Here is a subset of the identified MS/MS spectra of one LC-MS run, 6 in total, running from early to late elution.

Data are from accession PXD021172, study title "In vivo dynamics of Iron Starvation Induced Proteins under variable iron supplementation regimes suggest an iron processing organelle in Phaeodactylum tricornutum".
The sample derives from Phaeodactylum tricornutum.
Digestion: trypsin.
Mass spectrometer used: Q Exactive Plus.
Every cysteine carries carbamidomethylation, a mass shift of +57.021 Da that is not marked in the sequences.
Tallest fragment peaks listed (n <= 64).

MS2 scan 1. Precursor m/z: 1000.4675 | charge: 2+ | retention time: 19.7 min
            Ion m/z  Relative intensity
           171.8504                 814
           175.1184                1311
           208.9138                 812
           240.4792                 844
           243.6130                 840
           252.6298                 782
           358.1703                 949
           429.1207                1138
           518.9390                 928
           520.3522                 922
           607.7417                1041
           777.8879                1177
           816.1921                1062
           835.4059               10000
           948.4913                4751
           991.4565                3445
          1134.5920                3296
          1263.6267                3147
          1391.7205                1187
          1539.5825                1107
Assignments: y1 (175.1184); y7 (835.4059); y8 (948.4913); y10 (1134.5920); y11 (1263.6267); y12 (1391.7205); y13++ (777.8879); b4-NH3 (429.1207); prec-H2O++ (991.4565)
Ranked matches:
#1 QSDDYKESVLPSSCTKR 0.90

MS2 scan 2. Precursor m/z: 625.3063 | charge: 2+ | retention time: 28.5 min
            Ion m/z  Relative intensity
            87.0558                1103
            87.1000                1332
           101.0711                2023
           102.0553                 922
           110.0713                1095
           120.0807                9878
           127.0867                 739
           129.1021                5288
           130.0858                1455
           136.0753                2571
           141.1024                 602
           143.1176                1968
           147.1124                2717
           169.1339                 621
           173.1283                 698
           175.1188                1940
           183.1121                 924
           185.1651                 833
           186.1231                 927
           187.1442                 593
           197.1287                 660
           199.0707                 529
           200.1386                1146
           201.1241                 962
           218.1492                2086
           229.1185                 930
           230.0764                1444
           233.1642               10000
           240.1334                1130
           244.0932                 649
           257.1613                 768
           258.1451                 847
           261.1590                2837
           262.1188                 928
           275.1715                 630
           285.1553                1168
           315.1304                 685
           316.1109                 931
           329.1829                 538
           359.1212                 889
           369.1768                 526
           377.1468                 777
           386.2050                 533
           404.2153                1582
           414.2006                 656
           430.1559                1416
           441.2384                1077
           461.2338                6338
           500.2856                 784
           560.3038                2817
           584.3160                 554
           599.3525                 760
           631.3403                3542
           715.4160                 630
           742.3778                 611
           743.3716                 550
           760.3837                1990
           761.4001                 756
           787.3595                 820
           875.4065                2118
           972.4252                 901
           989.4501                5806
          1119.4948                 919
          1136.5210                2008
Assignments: y1 (147.1124); y2 (218.1492); y4 (404.2153); y5 (461.2338); y6 (560.3038); y7 (631.3403); y8 (760.3837); y9 (875.4065); y10 (989.4501); y11 (1136.5210); b2 (261.1590); y1-H2O (129.1021); y1-NH3 (130.0858); y2-H2O (200.1386); y2-NH3 (201.1241); y3-H2O (329.1829); y4-H2O (386.2050); y8-H2O (742.3778); y10-NH3 (972.4252); y11-NH3 (1119.4948); a2 (233.1642); ND internal (230.0764); GGE internal (244.0932); FN internal (262.1188); AVGG internal (285.1553); GGEA internal (315.1304); DEA internal (316.1109); NDE internal (359.1212); FND internal (377.1468); NDEA internal (430.1559); imm(N) (87.0558); imm(E) (102.0553); imm(F) (120.0807)
Ranked matches:
#1 IFNDEAVGGEAK 0.99

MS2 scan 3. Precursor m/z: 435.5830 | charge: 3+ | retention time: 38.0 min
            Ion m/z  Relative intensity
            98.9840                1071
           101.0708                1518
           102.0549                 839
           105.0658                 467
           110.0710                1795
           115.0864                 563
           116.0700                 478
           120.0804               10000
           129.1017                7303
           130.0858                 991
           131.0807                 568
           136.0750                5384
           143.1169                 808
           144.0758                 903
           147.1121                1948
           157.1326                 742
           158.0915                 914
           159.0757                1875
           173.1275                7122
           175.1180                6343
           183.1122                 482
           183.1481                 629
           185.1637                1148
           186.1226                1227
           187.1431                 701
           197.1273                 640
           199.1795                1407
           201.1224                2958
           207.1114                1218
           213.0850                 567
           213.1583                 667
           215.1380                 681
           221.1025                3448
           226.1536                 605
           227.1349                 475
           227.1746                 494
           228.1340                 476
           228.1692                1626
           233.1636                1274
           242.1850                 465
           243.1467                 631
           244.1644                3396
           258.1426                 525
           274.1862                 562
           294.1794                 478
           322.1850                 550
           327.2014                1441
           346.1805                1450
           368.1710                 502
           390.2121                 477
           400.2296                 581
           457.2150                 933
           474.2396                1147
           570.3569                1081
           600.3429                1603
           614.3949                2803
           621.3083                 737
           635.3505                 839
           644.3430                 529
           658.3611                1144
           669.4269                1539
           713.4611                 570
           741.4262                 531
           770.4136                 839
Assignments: y1 (175.1180); y3 (346.1805); y4 (474.2396); y5 (621.3083); b2 (242.1850); y1-NH3 (158.0915); y4-NH3 (457.2150); imm(Q) (101.0708); imm(E) (102.0549); imm(F) (120.0804)
Ranked matches:
#1 KLTLEVFQGNR 0.99

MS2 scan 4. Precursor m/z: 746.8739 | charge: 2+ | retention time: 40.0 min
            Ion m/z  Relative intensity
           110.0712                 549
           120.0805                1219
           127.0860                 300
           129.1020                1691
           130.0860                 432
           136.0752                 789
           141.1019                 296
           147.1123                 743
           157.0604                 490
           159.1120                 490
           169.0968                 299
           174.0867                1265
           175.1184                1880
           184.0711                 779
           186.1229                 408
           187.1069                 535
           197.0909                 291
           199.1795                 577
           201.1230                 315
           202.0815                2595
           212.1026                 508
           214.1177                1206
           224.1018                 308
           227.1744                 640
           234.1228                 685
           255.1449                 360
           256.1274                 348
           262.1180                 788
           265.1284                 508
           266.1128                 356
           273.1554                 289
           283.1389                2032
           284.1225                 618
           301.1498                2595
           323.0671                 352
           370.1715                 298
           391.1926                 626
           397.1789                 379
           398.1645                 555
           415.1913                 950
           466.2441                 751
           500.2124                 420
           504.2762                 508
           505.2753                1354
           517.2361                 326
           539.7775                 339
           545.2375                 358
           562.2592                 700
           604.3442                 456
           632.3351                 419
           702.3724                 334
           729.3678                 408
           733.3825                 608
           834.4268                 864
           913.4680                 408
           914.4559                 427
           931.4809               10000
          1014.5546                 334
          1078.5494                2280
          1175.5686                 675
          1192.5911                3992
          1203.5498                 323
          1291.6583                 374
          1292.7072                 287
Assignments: y1 (175.1184); y3 (391.1926); y4 (504.2762); y5 (632.3351); y6 (733.3825); y7 (834.4268); y8 (931.4809); y8++ (466.2441); y9 (1078.5494); y9++ (539.7775); y10 (1192.5911); y11 (1291.6583); b2 (202.0815); b3 (301.1498); b4 (415.1913); b5 (562.2592); y8-H2O (913.4680); y8-NH3 (914.4559); y10-NH3 (1175.5686); b2-H2O (184.0711); b3-H2O (283.1389); b3-NH3 (284.1225); b4-H2O (397.1789); b4-NH3 (398.1645); b5-NH3 (545.2375); a2 (174.0867); a3 (273.1554); SV-CO internal (159.1120); SV-H2O internal (169.0968); VN-CO internal (186.1229); SV internal (187.1069); LS internal (201.1230); VN internal (214.1177); NF-CO internal (234.1228); NF internal (262.1180); imm(F) (120.0805)
Ranked matches:
#1 NSVNFPTTQLSER 0.99

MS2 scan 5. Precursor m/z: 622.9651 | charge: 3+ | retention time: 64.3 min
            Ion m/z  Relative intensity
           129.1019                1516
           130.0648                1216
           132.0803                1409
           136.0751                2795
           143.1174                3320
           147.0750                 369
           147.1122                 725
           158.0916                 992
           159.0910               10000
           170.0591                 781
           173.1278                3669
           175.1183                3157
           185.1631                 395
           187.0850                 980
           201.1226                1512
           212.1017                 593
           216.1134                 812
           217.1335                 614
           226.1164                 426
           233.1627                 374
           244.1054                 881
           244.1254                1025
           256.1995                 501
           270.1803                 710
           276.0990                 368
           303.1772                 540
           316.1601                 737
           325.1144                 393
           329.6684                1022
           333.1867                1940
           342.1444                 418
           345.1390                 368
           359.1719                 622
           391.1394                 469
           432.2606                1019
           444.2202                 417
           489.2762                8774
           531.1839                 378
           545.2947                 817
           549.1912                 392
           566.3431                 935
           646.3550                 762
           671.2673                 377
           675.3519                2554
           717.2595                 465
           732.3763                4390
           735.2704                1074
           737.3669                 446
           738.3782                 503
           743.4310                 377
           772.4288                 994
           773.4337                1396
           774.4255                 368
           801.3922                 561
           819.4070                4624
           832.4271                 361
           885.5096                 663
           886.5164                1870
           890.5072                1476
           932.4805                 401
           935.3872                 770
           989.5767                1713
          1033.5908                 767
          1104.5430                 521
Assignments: y1 (175.1183); y3 (333.1867); y5 (489.2762); y6 (675.3519); y7 (732.3763); y8 (819.4070); y11 (1104.5430); b2 (201.1226); b4 (444.2202); b9 (935.3872); y1-NH3 (158.0916); y3-NH3 (316.1601); y6-NH3++ (329.6684); y8-H2O (801.3922); a2 (173.1278); WG-CO internal (216.1134); WG internal (244.1054); GM[Oxidation]A internal (276.0990); ATGD internal (345.1390); WGM[Oxidation] internal (391.1394); imm(W) (159.0910)
Ranked matches:
#1 SIWGM[Oxidation]ATGDISGWGVSAR 0.99

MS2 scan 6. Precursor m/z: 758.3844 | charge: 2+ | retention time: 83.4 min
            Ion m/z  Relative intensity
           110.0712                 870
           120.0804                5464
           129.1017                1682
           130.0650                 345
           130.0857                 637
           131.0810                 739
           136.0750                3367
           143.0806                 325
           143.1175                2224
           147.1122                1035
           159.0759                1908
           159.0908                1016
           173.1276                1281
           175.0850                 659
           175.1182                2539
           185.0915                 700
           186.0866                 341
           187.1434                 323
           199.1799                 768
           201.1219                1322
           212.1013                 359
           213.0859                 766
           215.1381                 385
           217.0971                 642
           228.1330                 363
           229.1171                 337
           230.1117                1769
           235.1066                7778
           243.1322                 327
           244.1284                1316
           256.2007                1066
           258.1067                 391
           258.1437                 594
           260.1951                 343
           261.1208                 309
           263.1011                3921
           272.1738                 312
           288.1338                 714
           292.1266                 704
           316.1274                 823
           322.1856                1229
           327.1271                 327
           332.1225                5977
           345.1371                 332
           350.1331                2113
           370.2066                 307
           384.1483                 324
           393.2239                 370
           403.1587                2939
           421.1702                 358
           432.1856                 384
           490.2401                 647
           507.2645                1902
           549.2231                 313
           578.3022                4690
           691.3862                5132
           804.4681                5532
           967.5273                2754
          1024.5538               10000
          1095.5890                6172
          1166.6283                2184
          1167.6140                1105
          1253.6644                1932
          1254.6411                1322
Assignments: y1 (175.1182); y2 (322.1856); y3 (393.2239); y4 (507.2645); y5 (578.3022); y6 (691.3862); y7 (804.4681); y8 (967.5273); y9 (1024.5538); y10 (1095.5890); y11 (1166.6283); y12 (1253.6644); b2 (263.1011); b3 (350.1331); b4 (421.1702); b6 (549.2231); y4-NH3 (490.2401); b3-H2O (332.1225); b4-H2O (403.1587); a2 (235.1066); SA-CO internal (131.0810); AA internal (143.0806); SA internal (159.0759); AN internal (186.0866); SAA-H2O internal (212.1013); SAA internal (230.1117); AGY internal (292.1266); LANA internal (370.2066); imm(F) (120.0804); imm(Y) (136.0750)
Ranked matches:
#1 DFSAAGYLLANAFR 0.99